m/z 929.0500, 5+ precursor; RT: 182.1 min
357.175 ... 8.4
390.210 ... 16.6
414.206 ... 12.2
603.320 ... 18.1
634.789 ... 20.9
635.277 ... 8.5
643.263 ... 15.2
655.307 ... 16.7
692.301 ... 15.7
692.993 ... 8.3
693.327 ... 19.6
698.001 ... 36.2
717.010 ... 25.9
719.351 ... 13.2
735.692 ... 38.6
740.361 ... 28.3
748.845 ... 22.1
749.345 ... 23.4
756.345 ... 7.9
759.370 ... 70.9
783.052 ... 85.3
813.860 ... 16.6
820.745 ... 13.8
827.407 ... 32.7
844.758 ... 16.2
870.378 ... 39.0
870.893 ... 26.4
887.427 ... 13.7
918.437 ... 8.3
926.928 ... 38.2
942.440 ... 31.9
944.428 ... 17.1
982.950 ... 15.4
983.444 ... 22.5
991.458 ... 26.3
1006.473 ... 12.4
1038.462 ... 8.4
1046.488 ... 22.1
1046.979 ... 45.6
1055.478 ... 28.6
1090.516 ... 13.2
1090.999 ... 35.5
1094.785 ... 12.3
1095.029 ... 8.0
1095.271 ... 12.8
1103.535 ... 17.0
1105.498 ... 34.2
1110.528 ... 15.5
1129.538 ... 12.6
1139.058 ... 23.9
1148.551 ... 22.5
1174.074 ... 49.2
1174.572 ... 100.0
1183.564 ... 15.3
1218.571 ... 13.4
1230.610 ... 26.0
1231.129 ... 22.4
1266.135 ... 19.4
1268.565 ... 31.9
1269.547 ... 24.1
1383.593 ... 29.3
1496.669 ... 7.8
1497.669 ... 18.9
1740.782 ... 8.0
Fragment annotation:
y3 +NTR: 390.210
y5 +NV: 603.320
y7 +SH: 827.407
y7²⁺: 414.206
y8 +D: 942.440
y9 +Y: 1105.498
y10 +Y: 1268.565
y10²⁺: 634.789
y11 +D: 1383.593
y11²⁺: 692.301
y12 +L: 1496.669
y12²⁺: 748.845
y14²⁺ +NE: 870.378
y15²⁺ +L: 926.928
y16²⁺ +E: 991.458
y17²⁺ +Q: 1055.478
y18²⁺ +A: 1090.999
y21²⁺ +AAI: 1218.571
b17³⁺: 655.307
b18²⁺ +Q: 1046.488
b18³⁺: 698.001
b19³⁺ +I: 735.692
b20³⁺ +A: 759.370
b21²⁺ +A: 1174.074
b21³⁺: 783.052
b22²⁺ +I: 1230.610
b22³⁺: 820.745
b23²⁺ +A: 1266.135
y16-NH3²⁺: 982.950
y17-NH3²⁺: 1046.979
b10-H2O: 1110.528
b20-H2O²⁺: 1129.538
internal-VEQ: 357.175
y12²⁺ M+1: 749.345
y16-NH3²⁺ M+1: 983.444
b21²⁺ M+1: 1174.572
y12 M+1: 1497.669
Match: KHEAFESDLAAHQDRVEQIAAIAQELNELDYYDSHNVNTR picked at isotope +1 (confidence 0.50); or KHEAFESDLAAHQ(+0.98)DRVEQIAAIAQELNELDYYDSHNVNTR (confidence 0.40)
A deamidated peptide is hard to tell from a heavier isotope of the unmodified one.
Measured neutral mass: 4640.214 Da (M+1 peak)

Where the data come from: The sample under study is from Homo sapiens. Sample details: material: saphenous vein tissue; clinical group: varicose vein; extract: 4 M guanidine hydrochloride extract. The enzyme used for digestion was trypsin. Fragmentation = HCD.